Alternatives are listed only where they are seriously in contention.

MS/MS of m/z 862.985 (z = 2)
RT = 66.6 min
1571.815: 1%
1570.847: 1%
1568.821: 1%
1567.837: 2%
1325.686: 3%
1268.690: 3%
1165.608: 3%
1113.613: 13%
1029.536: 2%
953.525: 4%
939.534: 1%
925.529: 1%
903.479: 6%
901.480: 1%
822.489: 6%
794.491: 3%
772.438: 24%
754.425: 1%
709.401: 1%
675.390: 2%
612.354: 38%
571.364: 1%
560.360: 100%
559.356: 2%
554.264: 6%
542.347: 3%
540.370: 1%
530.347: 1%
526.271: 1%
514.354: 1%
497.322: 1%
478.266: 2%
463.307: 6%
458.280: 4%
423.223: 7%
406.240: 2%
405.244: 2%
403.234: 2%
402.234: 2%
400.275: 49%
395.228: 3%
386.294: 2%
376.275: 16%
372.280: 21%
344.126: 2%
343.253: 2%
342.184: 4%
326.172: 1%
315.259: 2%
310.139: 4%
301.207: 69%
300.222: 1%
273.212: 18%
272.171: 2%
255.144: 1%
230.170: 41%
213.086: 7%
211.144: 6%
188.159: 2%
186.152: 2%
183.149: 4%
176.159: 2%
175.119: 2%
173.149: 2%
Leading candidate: [TMT6plex]-AVPDPLMPDPSK[TMT6plex] (prob. 0.99)
Mods: a TMT 6/10/11-plex tag on the N-terminus and a TMT 6/10/11-plex tag on K12
Chemical formula: C72[13C]8H131N15[15N]2O22S
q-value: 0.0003
Cleavage: one end was not made by the enzyme
Ion assignments: {"183.149": "internal-PL-CO", "211.144": "internal-PL", "213.086": "internal-PD", "230.170": "whole tag", "273.212": "a1", "301.207": "b1", "310.139": "internal-PDP", "326.172": "internal-DPL", "342.184": "internal-PLM", "344.126": "internal-MPD", "372.280": "a2", "376.275": "y1", "400.275": "b2", "423.223": "internal-PDPL", "463.307": "y2", "497.322": "b3", "542.347": "y3-H2O", "554.264": "internal-PDPLM", "560.360": "y3", "612.354": "b4", "675.390": "y4", "709.401": "b5", "754.425": "y5-H2O", "772.438": "y5", "794.491": "a6", "822.489": "b6", "903.479": "y6", "925.529": "a7", "953.525": "b7", "1113.613": "y8", "1165.608": "b9", "1325.686": "y10"}

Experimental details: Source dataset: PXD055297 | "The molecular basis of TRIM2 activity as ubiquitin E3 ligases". Species listed for the study: Homo sapiens and Mus musculus. Experimental condition: method: TMT isobaric labelling, high pH reversed-phase fractionation, nanoLC-MS/MS DDA; fraction: fraction 11. Digest: trypsin. The experiment used HCD for fragmentation.